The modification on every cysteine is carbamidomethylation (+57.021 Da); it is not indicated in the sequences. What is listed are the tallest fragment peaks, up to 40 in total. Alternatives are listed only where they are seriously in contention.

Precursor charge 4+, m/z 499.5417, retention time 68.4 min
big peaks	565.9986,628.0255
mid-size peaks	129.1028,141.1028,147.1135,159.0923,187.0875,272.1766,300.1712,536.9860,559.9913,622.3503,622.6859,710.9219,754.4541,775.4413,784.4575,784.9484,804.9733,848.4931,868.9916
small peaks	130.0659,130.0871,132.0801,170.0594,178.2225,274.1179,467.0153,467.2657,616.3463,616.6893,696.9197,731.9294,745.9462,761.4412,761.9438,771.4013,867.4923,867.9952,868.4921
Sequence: LWSTSLRPELVRPALEK
Probability correct: 0.90
Lower-ranked matches: n/a
PTMs: none
Calculated mass: 1994.1313 Da
Explained intensity: 59%
Cleavages seen: 5 of 16
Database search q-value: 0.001
Measured neutral mass: 1994.138 Da
Residues the ladder does not order: S5-E16
Identified fragments: [(129.1028, "y1-H2O"), (130.0659, "y2-NH3 2+"), (130.0871, "y1-NH3"), (147.1135, "y1"), (159.0923, "W immonium"), (272.1766, "a2"), (274.1179, "internal WS"), (300.1712, "b2"), (536.9860, "y14 3+"), (565.9986, "y15 3+"), (628.0255, "y16 3+"), (745.9462, "y13-NH3 2+"), (754.4541, "y13 2+"), (804.9733, "y14 2+"), (848.4931, "y15 2+")]

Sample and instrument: Enzymatic digestion was performed using trypsin. Setup: Orbitrap Fusion Lumos, HCD.